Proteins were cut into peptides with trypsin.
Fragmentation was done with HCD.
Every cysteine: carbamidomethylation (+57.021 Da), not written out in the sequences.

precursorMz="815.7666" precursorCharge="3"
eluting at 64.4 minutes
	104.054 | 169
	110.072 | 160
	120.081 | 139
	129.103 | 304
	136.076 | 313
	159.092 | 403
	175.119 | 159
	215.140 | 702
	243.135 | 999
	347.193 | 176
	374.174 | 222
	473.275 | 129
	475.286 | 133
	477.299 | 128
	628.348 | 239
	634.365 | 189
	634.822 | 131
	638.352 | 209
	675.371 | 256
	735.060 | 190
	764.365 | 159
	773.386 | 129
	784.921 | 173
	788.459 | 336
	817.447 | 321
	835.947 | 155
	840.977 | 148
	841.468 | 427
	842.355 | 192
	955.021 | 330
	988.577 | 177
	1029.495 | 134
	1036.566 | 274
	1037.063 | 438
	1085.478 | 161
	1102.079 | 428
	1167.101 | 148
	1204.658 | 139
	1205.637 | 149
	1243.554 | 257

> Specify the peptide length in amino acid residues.
21 residues long.

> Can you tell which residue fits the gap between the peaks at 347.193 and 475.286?
Observed difference: 128.093. Matching residue: lysine (K). Residue mass: 128.095.

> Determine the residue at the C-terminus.
K, lysine.

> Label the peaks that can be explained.
| m/z | ion |
|---|---|
| 104.054 | imm(M) |
| 110.072 | imm(H) |
| 129.103 | y1-H2O |
| 136.076 | imm(Y) |
| 215.140 | a2 |
| 243.135 | b2 |
| 347.193 | y3 |
| 374.174 | b3 |
| 475.286 | y4 |
| 675.371 | y6 |
| 735.060 | y19 3+ |
| 764.365 | b6 |
| 784.921 | y14 2+ |
| 788.459 | y7 |
| 841.468 | y15 2+ |
| 955.021 | y17 2+ |
| 988.577 | y9 |
| 1036.566 | y18 2+ |
| 1037.063 | y18 2+ iso1 |
| 1102.079 | y19 2+ |
| 1205.637 | b10 |

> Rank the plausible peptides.
LEMYNILKAEHDSILAEKAEK
Confidence: near certain